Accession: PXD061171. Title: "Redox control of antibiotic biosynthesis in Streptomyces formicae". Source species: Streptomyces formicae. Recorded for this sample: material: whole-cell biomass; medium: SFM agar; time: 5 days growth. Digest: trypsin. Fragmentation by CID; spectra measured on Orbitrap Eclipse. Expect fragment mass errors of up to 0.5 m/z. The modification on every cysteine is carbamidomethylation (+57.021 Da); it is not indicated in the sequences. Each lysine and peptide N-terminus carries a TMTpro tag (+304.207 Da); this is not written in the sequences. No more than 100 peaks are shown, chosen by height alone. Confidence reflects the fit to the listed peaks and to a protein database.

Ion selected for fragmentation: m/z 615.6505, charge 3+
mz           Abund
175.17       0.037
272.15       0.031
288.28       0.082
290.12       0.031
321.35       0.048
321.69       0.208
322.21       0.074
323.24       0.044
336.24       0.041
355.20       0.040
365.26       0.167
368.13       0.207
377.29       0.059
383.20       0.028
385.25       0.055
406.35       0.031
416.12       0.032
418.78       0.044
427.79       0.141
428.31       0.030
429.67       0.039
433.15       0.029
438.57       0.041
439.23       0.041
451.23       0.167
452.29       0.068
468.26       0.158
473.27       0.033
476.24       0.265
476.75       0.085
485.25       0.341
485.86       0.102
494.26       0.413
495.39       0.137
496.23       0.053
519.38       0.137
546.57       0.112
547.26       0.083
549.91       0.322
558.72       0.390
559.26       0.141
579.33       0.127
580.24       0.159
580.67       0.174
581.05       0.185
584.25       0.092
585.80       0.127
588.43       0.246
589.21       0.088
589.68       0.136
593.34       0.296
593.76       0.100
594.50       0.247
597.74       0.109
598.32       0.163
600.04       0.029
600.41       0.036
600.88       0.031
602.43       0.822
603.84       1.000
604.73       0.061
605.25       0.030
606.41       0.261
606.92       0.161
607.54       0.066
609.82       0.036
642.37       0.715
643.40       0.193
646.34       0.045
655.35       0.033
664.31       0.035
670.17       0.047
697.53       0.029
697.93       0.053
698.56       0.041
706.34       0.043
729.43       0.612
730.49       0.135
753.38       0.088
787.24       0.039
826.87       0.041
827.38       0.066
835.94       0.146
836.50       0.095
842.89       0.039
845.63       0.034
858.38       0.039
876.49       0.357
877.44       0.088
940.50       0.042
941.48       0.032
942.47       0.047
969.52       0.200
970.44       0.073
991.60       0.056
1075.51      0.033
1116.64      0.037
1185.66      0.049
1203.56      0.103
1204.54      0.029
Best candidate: TLSM[Oxidation]TDFSPEQIR - 99%
Precursor mass error: -0.7 ppm | Explained intensity: 51% | Backbone bonds with an ion: 10 of 12 | Taxon: Streptomyces formicae | Residues whose order the peaks leave open: P9-Q11
Fragment annotation: y1 = 175.17, y2 = 288.28, y5^2 = 321.69, y6^2 = 365.26, b1 = 406.35, b5^2 = 427.79, b6-H2O^2 = 476.24, b6^2 = 485.25, b2 = 519.38, y9^2 = 547.26, b7-H2O^2 = 549.91, b7^2 = 558.72, b3-H2O = 588.43, b8-H2O^2 = 593.34, b8^2 = 602.43, b3 = 606.41, y5 = 642.37, y5 M+1 = 643.40, y6 = 729.43, y6 M+1 = 730.49, b4 = 753.38, b12^2 = 835.94, y7 = 876.49, y7 M+1 = 877.44, b6 = 969.52, b6 M+1 = 970.44, y8 = 991.60, y9-NH3 = 1075.51, b7 = 1116.64, b8 = 1203.56, b8 M+1 = 1204.54